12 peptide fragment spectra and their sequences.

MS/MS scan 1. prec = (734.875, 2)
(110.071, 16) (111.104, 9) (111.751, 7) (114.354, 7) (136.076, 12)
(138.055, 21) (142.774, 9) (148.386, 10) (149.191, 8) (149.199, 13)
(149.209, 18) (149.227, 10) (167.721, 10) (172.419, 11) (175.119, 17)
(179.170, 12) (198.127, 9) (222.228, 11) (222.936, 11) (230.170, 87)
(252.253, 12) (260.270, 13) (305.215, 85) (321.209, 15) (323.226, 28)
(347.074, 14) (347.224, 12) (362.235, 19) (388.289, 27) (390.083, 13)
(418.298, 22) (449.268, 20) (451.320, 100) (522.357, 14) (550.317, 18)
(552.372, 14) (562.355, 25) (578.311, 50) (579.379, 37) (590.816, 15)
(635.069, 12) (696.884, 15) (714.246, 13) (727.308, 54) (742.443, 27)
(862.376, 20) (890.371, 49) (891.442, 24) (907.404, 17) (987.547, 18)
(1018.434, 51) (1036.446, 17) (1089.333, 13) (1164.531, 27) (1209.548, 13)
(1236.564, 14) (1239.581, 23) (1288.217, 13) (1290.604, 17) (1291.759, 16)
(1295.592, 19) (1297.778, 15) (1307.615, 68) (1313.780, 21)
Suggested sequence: [+304.2071]-GSEC[+45.9877]YQK[+304.2071] 90%
Peak assignments: 451.32 = y1; 579.38 = y2; 742.44 = y3; 891.44 = y4; 362.24 = b1; 449.27 = b2; 578.31 = b3; 727.31 = b4; 890.37 = b5; 1018.43 = b6; 562.36 = y2-NH3; 550.32 = a3; 862.38 = a5; 136.08 = immonium Y; 305.22 = cleaved tag

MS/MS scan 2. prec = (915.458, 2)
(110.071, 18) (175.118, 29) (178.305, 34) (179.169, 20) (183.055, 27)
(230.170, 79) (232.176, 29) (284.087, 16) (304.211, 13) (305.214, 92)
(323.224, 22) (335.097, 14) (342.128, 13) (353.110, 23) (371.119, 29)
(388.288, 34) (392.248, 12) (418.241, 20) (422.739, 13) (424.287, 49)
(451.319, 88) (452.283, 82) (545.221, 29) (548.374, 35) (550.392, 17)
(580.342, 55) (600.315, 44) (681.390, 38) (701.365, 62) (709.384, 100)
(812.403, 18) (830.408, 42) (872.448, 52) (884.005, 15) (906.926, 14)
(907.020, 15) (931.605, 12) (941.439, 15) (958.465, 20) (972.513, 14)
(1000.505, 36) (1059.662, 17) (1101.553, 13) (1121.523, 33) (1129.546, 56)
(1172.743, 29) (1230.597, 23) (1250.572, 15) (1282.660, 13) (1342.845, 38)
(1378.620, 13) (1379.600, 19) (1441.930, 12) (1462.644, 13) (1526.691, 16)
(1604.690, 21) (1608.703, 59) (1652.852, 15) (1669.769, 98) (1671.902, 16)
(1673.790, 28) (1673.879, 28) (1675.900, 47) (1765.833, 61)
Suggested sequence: [+304.2071]-FQEYQETC[+45.9877]K[+304.2071] 90%
Peak assignments: 451.32 = y1; 600.32 = y2; 701.37 = y3; 830.41 = y4; 958.47 = y5; 1121.52 = y6; 1250.57 = y7; 1378.62 = y8; 452.28 = b1; 580.34 = b2; 709.38 = b3; 872.45 = b4; 1000.51 = b5; 1129.55 = b6; 1230.60 = b7; 1379.60 = b8; 812.40 = y4-H2O; 941.44 = y5-NH3; 424.29 = a1; 681.39 = a3; 972.51 = a5; 1101.55 = a6; 305.21 = cleaved tag

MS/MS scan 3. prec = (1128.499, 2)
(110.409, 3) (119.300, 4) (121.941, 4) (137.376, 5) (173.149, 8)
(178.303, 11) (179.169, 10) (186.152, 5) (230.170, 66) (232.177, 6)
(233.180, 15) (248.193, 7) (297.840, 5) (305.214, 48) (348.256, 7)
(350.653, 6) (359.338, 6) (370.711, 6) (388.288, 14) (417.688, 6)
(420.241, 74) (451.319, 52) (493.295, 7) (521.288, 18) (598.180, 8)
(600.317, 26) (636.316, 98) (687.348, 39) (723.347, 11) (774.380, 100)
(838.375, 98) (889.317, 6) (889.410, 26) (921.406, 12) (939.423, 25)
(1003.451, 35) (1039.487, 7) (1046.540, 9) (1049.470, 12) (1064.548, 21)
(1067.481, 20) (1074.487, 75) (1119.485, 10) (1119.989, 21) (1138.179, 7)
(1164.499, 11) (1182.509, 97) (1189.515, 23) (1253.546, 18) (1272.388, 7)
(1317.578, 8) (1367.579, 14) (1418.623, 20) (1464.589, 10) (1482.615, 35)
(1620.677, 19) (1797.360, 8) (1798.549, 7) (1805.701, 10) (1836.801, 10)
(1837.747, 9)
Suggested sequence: [+304.2071]-DTDSDTQDANDSSC[+45.9877]K[+304.2071] 90%
Peak assignments: 451.32 = y1; 600.32 = y2; 687.35 = y3; 774.38 = y4; 889.41 = y5; 1003.45 = y6; 1074.49 = y7; 1189.52 = y8; 1317.58 = y9; 1418.62 = y10; 1620.68 = y12; 420.24 = b1; 521.29 = b2; 636.32 = b3; 723.35 = b4; 838.38 = b5; 939.42 = b6; 1067.48 = b7; 1182.51 = b8; 1253.55 = b9; 1367.58 = b10; 1482.62 = b11; 921.41 = b6-H2O; 1049.47 = b7-H2O; 1164.50 = b8-H2O; 493.30 = a2; 1039.49 = a7; 1119.49 = p-H2O(2+); 1119.99 = p-NH3(2+); 305.21 = cleaved tag

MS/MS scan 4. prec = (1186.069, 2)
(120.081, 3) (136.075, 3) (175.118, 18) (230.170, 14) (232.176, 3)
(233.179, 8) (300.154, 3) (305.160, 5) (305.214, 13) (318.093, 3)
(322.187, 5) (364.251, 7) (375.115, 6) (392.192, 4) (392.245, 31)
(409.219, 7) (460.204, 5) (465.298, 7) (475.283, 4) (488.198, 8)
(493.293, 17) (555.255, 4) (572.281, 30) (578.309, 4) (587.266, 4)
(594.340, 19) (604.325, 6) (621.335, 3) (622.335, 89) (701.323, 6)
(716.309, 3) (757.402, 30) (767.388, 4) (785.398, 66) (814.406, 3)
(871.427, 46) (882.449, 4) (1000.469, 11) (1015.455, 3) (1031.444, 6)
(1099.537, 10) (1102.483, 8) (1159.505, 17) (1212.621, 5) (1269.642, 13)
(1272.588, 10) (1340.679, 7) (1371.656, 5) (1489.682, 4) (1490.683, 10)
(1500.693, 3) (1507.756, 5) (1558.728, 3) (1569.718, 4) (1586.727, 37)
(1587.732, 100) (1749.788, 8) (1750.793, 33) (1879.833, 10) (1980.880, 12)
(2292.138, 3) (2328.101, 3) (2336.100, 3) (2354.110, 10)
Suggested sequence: [+304.2071]-STEYPC[+45.9877]AGLVEGLEYSFR 90%
Peak assignments: 175.12 = y1; 322.19 = y2; 409.22 = y3; 572.28 = y4; 701.32 = y5; 814.41 = y6; 871.43 = y7; 1000.47 = y8; 1099.54 = y9; 1212.62 = y10; 1269.64 = y11; 1340.68 = y12; 1489.68 = y13; 1586.73 = y14; 1749.79 = y15; 392.25 = b1; 493.29 = b2; 622.34 = b3; 785.40 = b4; 882.45 = b5; 1031.44 = b6; 1102.48 = b7; 1159.51 = b8; 1272.59 = b9; 1371.66 = b10; 1500.69 = b11; 305.16 = y2-NH3; 392.19 = y3-NH3; 555.26 = y4-NH3; 475.28 = b2-H2O; 604.33 = b3-H2O; 767.39 = b4-H2O; 364.25 = a1; 465.30 = a2; 594.34 = a3; 757.40 = a4; 300.15 = internal EGL; 318.09 = internal PC[+45.9877]A; 375.12 = internal PC[+45.9877]AG; 488.20 = internal PC[+45.9877]AGL; 587.27 = internal PC[+45.9877]AGLV; 120.08 = immonium F; 136.08 = immonium Y; 305.21 = cleaved tag

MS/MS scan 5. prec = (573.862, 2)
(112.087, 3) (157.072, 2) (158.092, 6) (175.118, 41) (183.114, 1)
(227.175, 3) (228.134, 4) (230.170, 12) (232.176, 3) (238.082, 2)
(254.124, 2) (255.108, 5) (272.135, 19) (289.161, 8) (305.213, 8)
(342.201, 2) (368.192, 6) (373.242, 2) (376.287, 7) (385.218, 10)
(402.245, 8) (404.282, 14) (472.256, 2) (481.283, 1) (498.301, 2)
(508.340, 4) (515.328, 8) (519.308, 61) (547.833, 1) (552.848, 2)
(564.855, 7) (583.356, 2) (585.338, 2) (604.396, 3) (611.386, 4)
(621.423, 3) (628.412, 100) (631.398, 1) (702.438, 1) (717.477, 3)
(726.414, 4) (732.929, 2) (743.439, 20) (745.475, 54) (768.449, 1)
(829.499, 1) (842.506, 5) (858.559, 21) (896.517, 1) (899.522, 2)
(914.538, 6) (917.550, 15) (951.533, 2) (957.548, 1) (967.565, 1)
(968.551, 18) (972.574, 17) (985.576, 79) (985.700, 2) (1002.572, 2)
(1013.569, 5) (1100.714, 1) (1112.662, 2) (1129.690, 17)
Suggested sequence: [TMTpro]-VDIILNR 99%
Peak assignments: 175.12 = y1; 289.16 = y2; 402.25 = y3; 515.33 = y4; 628.41 = y5; 743.44 = y6; 404.28 = b1; 519.31 = b2; 745.48 = b4; 858.56 = b5; 158.09 = y1-NH3; 272.14 = y2-NH3; 385.22 = y3-NH3; 498.30 = y4-NH3; 611.39 = y5-NH3; 726.41 = y6-NH3; 376.29 = a1; 604.40 = a3; 717.48 = a4; 564.86 = p-H2O(2+); 227.18 = internal II; 228.13 = internal LN; 342.20 = internal DII; 112.09 = immonium R-NH3; 305.21 = cleaved tag

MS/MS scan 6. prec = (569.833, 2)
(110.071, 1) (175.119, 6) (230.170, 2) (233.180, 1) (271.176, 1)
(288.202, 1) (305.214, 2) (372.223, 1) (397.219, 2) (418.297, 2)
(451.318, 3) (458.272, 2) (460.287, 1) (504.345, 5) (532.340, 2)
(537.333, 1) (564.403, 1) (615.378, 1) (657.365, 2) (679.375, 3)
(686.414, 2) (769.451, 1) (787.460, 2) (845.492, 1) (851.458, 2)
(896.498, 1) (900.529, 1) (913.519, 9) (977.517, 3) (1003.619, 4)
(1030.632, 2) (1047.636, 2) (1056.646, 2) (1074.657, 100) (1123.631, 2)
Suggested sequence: [TMTpro]-LNM[Oxidation]ATLR 90%
Peak assignments: 175.12 = y1; 288.20 = y2; 460.29 = y4; 418.30 = b1; 532.34 = b2; 679.38 = b3; 851.46 = b5; 271.18 = y2-NH3; 372.22 = y3-NH3; 657.37 = y6-CH4SO; 615.38 = b3-CH4SO; 686.41 = b4-CH4SO; 787.46 = b5-CH4SO; 504.35 = a2; 305.21 = cleaved tag

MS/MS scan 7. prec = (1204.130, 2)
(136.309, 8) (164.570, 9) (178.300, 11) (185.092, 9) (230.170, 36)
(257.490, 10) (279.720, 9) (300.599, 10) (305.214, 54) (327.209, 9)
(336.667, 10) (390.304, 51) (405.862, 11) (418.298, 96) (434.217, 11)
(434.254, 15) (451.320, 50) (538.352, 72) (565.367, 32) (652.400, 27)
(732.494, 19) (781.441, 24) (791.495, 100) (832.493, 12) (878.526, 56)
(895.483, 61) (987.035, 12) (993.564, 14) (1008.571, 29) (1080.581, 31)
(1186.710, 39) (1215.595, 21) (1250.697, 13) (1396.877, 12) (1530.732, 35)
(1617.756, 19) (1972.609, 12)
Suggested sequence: [+304.2071]-IFSENIC[+45.9877]GLSDSPGVSK[+304.2071] 90%
Peak assignments: 451.32 = y1; 538.35 = y2; 791.50 = y5; 878.53 = y6; 1080.58 = y8; 1250.70 = y10; 418.30 = b1; 565.37 = b2; 652.40 = b3; 781.44 = b4; 895.48 = b5; 1008.57 = b6; 390.30 = a1; 185.09 = internal SP; 305.21 = cleaved tag

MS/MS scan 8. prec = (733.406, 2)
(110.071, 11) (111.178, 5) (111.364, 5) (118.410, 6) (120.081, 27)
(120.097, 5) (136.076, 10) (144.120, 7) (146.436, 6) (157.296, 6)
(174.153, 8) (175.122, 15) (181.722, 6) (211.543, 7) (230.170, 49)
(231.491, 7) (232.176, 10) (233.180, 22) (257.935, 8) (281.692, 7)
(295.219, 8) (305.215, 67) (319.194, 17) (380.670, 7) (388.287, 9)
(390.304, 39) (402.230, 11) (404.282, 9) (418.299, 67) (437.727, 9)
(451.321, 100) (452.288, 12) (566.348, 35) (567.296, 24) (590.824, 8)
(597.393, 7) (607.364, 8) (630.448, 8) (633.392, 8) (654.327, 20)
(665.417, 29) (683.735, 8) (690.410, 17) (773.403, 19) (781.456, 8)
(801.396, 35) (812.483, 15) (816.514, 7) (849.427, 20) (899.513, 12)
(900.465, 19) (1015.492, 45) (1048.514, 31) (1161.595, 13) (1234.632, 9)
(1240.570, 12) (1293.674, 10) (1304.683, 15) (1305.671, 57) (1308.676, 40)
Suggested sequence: [+304.2071]-LC[+45.9877]SFVDK[+304.2071] 90%
Peak assignments: 451.32 = y1; 566.35 = y2; 665.42 = y3; 812.48 = y4; 899.51 = y5; 1048.51 = y6; 418.30 = b1; 567.30 = b2; 654.33 = b3; 801.40 = b4; 900.47 = b5; 1015.49 = b6; 390.30 = a1; 773.40 = a4; 120.08 = immonium F; 305.22 = cleaved tag

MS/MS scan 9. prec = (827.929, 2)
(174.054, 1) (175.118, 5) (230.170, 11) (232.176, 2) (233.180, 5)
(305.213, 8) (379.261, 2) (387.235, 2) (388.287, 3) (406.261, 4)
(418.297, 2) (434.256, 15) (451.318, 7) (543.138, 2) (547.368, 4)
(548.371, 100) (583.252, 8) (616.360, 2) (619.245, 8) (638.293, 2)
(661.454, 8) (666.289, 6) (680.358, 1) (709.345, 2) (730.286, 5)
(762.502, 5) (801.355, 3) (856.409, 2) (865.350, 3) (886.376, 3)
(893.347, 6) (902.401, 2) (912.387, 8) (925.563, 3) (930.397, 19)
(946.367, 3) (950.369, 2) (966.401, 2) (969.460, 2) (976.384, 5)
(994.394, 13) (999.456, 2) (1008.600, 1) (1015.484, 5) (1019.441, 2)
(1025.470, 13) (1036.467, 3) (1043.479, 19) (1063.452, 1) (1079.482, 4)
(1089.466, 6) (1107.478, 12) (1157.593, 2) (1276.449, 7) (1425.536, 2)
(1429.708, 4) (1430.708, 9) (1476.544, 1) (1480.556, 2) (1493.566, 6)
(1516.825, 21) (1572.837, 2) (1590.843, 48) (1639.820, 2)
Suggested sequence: [+304.2071]-EC[+45.9877]M[+15.9949]YTIPK[+304.2071] 90%
Peak assignments: 451.32 = y1; 548.37 = y2; 661.45 = y3; 762.50 = y4; 925.56 = y5; 434.26 = b1; 583.25 = b2; 730.29 = b3; 893.35 = b4; 994.39 = b5; 1107.48 = b6; 1008.60 = y6-CH4SO; 1157.59 = y7-CH4SO; 666.29 = b3-CH4SO; 930.40 = b5-CH4SO; 976.38 = b5-H2O; 1043.48 = b6-CH4SO; 1089.47 = b6-H2O; 406.26 = a1; 865.35 = a4; 966.40 = a5; 1079.48 = a6; 305.21 = cleaved tag

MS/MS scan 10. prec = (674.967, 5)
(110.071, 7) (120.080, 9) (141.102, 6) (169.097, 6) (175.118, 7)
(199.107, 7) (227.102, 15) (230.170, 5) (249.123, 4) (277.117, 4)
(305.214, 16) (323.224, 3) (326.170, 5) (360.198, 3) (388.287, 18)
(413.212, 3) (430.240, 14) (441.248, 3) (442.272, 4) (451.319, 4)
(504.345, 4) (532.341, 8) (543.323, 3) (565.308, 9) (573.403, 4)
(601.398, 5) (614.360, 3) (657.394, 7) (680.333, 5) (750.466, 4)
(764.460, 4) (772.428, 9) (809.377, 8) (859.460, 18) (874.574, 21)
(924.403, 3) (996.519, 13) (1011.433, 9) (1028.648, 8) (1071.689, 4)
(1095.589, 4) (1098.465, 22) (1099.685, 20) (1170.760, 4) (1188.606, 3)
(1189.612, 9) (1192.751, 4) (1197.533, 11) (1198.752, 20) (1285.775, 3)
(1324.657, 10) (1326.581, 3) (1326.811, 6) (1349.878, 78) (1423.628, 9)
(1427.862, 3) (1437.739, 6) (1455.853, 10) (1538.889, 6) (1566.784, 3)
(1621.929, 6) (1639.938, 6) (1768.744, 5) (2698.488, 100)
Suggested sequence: [TMTpro]-HK[TMTpro]PGAVQETTFELGGDVHSGTALPASR 99%
Peak assignments: 175.12 = y1; 430.24 = y4; 543.32 = y5; 614.36 = y6; 772.43 = y8; 859.46 = y9; 996.52 = y10; 1095.59 = y11; 1324.66 = y14; 1437.74 = y15; 1566.78 = y16; 442.27 = b1; 874.57 = b2; 1028.65 = b4; 1099.69 = b5; 1198.75 = b6; 1326.81 = b7; 1455.85 = b8; 413.21 = y4-NH3; 1538.89 = b9-H2O; 1639.94 = b10-H2O; 1071.69 = a5; 1170.76 = a6; 1427.86 = a8; 110.07 = immonium H; 120.08 = immonium F; 305.21 = cleaved tag

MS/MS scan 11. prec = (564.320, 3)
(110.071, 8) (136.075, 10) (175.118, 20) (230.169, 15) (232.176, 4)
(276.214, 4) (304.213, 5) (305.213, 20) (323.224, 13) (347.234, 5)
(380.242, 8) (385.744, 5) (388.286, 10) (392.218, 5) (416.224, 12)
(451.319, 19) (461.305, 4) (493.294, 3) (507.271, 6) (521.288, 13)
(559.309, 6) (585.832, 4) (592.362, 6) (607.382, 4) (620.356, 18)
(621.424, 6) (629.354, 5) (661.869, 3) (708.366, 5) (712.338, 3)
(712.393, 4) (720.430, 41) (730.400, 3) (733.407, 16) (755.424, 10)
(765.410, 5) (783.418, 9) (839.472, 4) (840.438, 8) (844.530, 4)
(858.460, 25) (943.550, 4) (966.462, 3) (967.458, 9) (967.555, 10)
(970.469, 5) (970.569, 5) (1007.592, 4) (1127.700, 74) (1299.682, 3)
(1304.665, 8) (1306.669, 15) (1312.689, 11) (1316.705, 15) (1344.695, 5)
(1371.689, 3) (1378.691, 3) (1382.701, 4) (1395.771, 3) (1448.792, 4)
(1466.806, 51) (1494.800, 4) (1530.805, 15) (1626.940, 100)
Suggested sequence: [TMTpro]-SEVYGPM[Oxidation]K[TMTpro]R 90%
Peak assignments: 175.12 = y1; 304.21 = y2(2+); 585.83 = y7(2+); 521.29 = b2; 620.36 = b3; 783.42 = b4; 840.44 = b5; 844.53 = y5-CH4SO; 1007.59 = y6-CH4SO; 765.41 = b4-H2O; 493.29 = a2; 592.36 = a3; 755.42 = a4; 136.08 = immonium Y; 305.21 = cleaved tag

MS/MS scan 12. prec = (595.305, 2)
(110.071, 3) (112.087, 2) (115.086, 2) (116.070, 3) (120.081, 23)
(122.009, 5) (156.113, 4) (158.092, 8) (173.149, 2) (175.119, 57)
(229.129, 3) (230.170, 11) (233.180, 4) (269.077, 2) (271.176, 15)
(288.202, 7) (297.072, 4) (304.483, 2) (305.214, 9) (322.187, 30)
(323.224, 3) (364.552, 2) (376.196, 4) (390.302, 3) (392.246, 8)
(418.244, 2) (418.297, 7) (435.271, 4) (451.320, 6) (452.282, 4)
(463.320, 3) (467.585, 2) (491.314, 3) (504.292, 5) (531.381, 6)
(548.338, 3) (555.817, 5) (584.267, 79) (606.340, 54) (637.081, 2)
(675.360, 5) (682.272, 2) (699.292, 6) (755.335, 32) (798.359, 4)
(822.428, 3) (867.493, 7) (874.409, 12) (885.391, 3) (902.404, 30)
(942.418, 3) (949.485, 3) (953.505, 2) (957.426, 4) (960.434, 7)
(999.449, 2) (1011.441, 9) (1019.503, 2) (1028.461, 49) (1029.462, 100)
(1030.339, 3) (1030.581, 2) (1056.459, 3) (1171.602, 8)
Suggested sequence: [+304.2071]-SVDC[+45.9877]FLR 90%
Peak assignments: 175.12 = y1; 288.20 = y2; 435.27 = y3; 584.27 = y4; 699.29 = y5; 798.36 = y6; 392.25 = b1; 491.31 = b2; 606.34 = b3; 755.34 = b4; 902.40 = b5; 158.09 = y1-NH3; 271.18 = y2-NH3; 418.24 = y3-NH3; 682.27 = y5-NH3; 463.32 = a2; 874.41 = a5; 269.08 = internal C[+45.9877]F-CO; 297.07 = internal C[+45.9877]F; 112.09 = immonium R-NH3; 120.08 = immonium F; 305.21 = cleaved tag

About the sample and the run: The sample material stems from Mus musculus. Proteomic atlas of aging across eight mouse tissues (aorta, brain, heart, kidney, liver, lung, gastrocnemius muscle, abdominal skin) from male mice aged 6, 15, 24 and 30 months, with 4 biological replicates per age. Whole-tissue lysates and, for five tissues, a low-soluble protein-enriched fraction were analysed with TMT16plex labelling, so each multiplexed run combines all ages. Proteolysis: trypsin. Instrument for these spectra: Orbitrap Fusion Lumos.